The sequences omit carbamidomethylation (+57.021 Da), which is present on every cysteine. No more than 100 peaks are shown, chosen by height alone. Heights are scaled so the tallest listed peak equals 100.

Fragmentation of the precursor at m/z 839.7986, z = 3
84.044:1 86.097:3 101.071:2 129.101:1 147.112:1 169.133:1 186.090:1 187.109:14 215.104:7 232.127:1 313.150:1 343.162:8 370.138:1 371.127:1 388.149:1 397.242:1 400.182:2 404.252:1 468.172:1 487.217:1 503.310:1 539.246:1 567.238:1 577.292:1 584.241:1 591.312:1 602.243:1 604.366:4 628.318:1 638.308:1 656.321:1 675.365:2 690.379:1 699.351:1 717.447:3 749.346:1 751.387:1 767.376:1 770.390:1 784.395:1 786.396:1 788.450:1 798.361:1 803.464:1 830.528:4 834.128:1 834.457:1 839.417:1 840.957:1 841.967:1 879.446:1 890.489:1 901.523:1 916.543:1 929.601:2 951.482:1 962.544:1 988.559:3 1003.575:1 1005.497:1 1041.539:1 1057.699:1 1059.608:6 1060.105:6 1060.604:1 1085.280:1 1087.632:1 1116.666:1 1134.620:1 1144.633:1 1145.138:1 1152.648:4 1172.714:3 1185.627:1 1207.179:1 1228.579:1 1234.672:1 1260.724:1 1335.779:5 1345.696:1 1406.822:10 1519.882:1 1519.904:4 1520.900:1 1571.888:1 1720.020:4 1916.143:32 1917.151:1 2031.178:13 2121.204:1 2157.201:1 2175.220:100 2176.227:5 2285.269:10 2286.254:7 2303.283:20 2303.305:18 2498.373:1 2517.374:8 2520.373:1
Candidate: DVQGSDPVSLIAYDKVLITVSAVK
Confidence: very high
Next best: nothing close
Mods: none | Calculated monoisotopic mass: 2516.3738 Da | Intensity explained: 83% | Bonds covered: 18 of 23 | Neutral mass: 2516.374 Da | Residues the ladder does not order: D1-V2, P7-V8, S9-L10, S21-V23
Peaks accounted for: 147.11: y1; 404.25: y4; 503.31: y5; 604.37: y6; 717.45: y7; 830.53: y8; 929.60: y9; 1057.70: y10; 1172.71: y11; 1335.78: y12; 1406.82: y13; 1519.90: y14; 1720.02: y16; 1916.14: y18; 2031.18: y19; 1059.61: y20 2+; 2175.22: y21; 2303.28: y22; 215.10: b2; 343.16: b3; 400.18: b4; 487.22: b5; 602.24: b6; 798.36: b8; 129.10: y1-H2O; 901.52: y17-NH3 2+; 2157.20: y21-H2O; 2285.27: y22-H2O; 584.24: b6-H2O; 786.40: b15-NH3 2+; 187.11: a2; 834.13: prec-NH3 3+; 2517.37: prec; 397.24: int(PVSL); 84.04: immonium Q-NH3; 86.10: immonium L/I; 101.07: immonium Q; 834.46: prec-NH3 3+ 13C; 1060.11: y20 2+ 13C; 1060.60: y20 2+ 13C2; 1520.90: y14 13C; 1917.15: y18 13C; 2176.23: y21 13C; 2286.25: y22-H2O 13C

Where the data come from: Taxon: Pseudomonas fluorescens. Conditions of this sample: material: cells; medium: BHI broth; time: 24 h growth; extract: whole-cell lysate, tryptic digest. The digesting enzyme was trypsin. The experiment used TripleTOF 6600 as its mass spectrometer.